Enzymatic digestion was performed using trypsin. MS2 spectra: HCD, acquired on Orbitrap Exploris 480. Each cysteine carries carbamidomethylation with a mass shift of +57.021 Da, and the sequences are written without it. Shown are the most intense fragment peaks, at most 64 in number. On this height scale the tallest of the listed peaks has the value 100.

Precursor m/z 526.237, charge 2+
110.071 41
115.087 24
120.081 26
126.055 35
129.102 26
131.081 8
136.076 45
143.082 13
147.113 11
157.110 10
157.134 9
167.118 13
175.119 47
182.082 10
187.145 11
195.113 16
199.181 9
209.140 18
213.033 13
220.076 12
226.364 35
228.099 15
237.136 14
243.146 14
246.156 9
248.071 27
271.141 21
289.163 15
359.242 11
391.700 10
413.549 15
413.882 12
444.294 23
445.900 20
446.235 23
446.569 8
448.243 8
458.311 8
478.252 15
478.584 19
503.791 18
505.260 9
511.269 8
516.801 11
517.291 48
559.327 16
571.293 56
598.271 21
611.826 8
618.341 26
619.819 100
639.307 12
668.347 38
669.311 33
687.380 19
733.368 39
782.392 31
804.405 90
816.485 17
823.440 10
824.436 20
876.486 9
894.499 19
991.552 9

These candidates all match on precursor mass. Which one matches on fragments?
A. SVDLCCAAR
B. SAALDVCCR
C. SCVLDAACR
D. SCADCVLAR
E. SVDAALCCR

D
Matches among the b and y ions: 2 for A, 1 for B, 3 for C, 8 for D and 1 for E.

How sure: 99%
Annotation:
157.110,y1-H2O
175.119,y1
220.076,a2
246.156,y2
248.071,b2
359.242,y3
458.311,y4
618.341,y5
733.368,y6
804.405,y7